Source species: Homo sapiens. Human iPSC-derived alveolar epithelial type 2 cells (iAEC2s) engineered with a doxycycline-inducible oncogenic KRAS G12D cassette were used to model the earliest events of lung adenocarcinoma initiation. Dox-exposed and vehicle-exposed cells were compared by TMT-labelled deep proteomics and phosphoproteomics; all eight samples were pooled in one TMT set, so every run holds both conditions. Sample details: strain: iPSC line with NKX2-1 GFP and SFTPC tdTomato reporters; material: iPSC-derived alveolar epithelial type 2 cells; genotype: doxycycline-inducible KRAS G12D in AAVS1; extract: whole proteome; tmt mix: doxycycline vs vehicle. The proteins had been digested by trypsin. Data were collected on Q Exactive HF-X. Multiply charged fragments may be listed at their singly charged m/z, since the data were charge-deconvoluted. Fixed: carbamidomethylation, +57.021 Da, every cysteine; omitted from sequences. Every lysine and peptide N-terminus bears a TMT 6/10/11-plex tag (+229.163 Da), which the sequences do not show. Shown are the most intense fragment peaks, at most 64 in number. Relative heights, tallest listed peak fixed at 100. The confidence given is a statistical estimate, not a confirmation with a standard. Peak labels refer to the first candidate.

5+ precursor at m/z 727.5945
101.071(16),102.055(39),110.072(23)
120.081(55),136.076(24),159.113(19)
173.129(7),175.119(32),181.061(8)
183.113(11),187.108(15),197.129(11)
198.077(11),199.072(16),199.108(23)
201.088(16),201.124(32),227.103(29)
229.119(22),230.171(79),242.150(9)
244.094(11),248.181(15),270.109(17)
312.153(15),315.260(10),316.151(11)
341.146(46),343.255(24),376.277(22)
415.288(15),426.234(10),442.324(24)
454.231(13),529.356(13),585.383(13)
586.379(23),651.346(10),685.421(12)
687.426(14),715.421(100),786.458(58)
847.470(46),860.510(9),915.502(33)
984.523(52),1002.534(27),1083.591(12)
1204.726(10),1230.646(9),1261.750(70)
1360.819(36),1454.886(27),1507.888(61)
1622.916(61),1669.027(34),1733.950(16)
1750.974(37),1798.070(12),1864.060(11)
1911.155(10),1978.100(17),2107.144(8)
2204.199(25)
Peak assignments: 101.071 is Q immonium, 102.055 is E immonium, 120.081 is F immonium, 159.113 is internal VS-CO, 173.129 is internal VT-CO, 175.119 is y1, 183.113 is internal VT-H2O, 187.108 is internal VS, 197.129 is internal PV, 199.108 is internal TP, 201.088 is internal EA, 201.124 is internal VT, 227.103 is internal PE, 229.119 is internal VE, 230.171 is cleaved tag, 242.150 is internal LQ, 244.094 is internal EN, 315.260 is a1, 316.151 is internal ESV, 341.146 is internal PEN, 343.255 is b1, 415.288 is internal GK, 442.324 is b2, 454.231 is internal PENL, 529.356 is b3, 586.379 is b4, 651.346 is y5, 687.426 is a5, 715.421 is b5, 786.458 is b6, 847.470 is y7, 915.502 is b7, 984.523 is b8-H2O, 1002.534 is b8, 1083.591 is b9-H2O, 1204.726 is y8, 1230.646 is b10, 1261.750 is y9, 1360.819 is y10, 1507.888 is y11, 1622.916 is y12, 1733.950 is y13-NH3, 1750.974 is y13, 1864.060 is y14, 1978.100 is y15, 2107.144 is y16, 2204.199 is y17
Peptide: IVSGEAESVEVTPENLQDFVGKPVFTVER
Probability correct: 99%
Alternatives: nothing close
Precursor error: +0.5 ppm | Cleavages seen: 22 of 28 | Species: Homo sapiens | Order not fixed by the main ion series: V9-E10, V11-T12, P23-V24, F25-E28